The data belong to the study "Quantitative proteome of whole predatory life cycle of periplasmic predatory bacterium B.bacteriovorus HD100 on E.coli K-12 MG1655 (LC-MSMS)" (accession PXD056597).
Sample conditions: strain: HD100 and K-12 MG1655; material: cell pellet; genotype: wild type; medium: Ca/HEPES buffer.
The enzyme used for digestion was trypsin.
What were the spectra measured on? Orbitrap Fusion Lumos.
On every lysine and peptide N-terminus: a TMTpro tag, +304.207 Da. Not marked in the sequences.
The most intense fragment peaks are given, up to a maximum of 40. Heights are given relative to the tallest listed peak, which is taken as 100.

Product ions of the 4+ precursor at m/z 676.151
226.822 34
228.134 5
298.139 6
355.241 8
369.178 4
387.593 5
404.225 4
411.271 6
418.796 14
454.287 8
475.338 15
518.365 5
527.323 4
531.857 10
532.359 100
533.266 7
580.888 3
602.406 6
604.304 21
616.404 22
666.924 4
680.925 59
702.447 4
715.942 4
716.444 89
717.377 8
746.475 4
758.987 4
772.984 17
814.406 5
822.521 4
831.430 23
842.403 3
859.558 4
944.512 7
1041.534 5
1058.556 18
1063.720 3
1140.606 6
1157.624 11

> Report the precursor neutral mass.
Taking the proton mass 1.00728 off the m/z and then multiplying by 4 gives 2700.575 Da.

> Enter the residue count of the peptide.
Number of residues: 19.

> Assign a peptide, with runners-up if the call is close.
  KVINPAEAIVNLNLAEQTR (99%)

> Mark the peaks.
404.225 -> y3, 533.266 -> y4, 604.304 -> y5, 831.430 -> y7, 944.512 -> y8, 1058.556 -> y9, 1157.624 -> y10, 418.796 -> b2^2, 475.338 -> b3^2, 1063.720 -> b4, 532.359 -> b4^2, 580.888 -> b5^2, 616.404 -> b6^2, 680.925 -> b7^2, 716.444 -> b8^2, 772.984 -> b9^2, 822.521 -> b10^2, 814.406 -> y7-NH3, 1041.534 -> y9-NH3, 1140.606 -> y10-NH3, 228.134 -> int IN, 298.139 -> int PAE, 369.178 -> int PAEA

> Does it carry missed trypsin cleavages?
1, C-terminal to K1.

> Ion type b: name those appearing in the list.
b2, b3, b4, b5, b6, b7, b8, b9 and b10.

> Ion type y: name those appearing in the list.
y3, y4, y5, y7, y8, y9 and y10.

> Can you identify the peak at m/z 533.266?
Identity of m/z 533.266: y4 - the last 4 residues (EQTR), charge 1+.